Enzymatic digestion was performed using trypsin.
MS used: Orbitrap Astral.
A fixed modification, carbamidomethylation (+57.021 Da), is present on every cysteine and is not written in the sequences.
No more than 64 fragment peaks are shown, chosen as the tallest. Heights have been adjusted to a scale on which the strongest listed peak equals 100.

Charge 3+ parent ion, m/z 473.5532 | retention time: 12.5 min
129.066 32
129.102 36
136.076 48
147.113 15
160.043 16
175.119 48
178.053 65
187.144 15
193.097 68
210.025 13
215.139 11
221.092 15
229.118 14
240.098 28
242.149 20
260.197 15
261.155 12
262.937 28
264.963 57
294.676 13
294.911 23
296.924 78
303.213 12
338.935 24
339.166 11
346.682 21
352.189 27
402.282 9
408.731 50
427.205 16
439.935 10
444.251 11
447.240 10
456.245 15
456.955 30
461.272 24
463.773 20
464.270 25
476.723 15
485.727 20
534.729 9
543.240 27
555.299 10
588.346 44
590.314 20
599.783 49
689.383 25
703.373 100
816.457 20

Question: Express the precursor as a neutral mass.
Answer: Computed: 1417.638 Da. Method: (m/z − 1.00728) × 3.

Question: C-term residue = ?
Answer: That is arginine (R).

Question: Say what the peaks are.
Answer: y1 175.119, y3 427.205, y4 555.299, y5^2 346.682, y7^2 485.727, y8^2 543.240, y9^2 599.783, b2 221.092, y7-H2O^2 476.723, y8-NH3^2 534.729, a2 193.097, immonium Y 136.076

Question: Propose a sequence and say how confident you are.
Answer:
1) GYLDYDHKHDR (prob. 0.99)

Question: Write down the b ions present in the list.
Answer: b2.